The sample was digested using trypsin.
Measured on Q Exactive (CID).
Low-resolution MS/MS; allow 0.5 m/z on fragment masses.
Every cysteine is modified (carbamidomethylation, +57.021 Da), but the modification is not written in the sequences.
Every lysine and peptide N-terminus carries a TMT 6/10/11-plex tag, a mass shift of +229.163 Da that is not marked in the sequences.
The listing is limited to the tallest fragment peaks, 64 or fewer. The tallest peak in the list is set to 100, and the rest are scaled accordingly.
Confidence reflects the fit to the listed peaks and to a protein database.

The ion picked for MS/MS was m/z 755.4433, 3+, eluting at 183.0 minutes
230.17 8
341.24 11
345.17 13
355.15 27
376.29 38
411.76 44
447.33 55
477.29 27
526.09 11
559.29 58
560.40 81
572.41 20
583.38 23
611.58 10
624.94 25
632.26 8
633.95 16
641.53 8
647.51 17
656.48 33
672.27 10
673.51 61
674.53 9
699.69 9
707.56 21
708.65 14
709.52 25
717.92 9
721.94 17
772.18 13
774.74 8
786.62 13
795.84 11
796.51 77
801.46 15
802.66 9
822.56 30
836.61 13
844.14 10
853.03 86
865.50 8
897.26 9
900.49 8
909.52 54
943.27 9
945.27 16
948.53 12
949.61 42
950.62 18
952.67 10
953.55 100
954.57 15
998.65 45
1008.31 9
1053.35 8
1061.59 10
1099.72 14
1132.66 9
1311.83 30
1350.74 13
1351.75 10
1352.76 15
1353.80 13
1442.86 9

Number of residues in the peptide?
Residues: 16.

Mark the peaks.
ion	m/z
y1	376.29
y2	447.33
y3	560.40
y4	673.51
y5	786.62
y7	998.65
y8	1099.72
y10	1311.83
y10(2+)	656.48
y11	1442.86
y11(2+)	721.94
b2(2+)	230.17
b3	572.41
b4	709.52
b4(2+)	355.15
b5	822.56
b5(2+)	411.76
b6	953.55
b6(2+)	477.29
b7(2+)	526.09
b8(2+)	583.38
b9(2+)	633.95
b12(2+)	796.51
b13(2+)	853.03
b14(2+)	909.52
b15(2+)	945.27
y10-H2O(2+)	647.51
b9-H2O(2+)	624.94
b13-H2O(2+)	844.14
b14-H2O(2+)	900.49
y4 M+1	674.53
b6 M+1	954.57

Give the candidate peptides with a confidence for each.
{"TQIHIMPDTPDIILAK": 0.99}

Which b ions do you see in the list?
b2, b3, b4, b5, b6, b7, b8, b9, b12, b13, b14 and b15.

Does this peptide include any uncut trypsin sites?
No missed cleavages.